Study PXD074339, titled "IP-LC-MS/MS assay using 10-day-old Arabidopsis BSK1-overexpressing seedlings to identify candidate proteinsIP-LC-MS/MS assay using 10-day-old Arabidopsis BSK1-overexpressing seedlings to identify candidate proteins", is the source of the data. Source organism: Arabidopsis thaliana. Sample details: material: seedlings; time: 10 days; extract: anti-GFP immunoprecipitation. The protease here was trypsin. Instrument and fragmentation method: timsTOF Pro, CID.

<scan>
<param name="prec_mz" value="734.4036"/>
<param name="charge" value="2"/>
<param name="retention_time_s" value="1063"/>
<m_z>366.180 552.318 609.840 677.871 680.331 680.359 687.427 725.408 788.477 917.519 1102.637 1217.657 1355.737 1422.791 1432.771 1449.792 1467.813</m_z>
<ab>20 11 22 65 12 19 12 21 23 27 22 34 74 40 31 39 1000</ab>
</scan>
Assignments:
- 1467.813: precursor
- 677.871: y11 2+
- 1217.657: y10
- 917.519: y8
- 788.477: y7
- 1102.637: y9
- 725.408: precursor-H2O 2+
- 366.180: b3
- 687.427: y6
- 680.331: b5
What it could be:
- LHDK(cam)ETGITQLR - 40%
- anything else - 60%
Precursor neutral mass: 1466.793 Da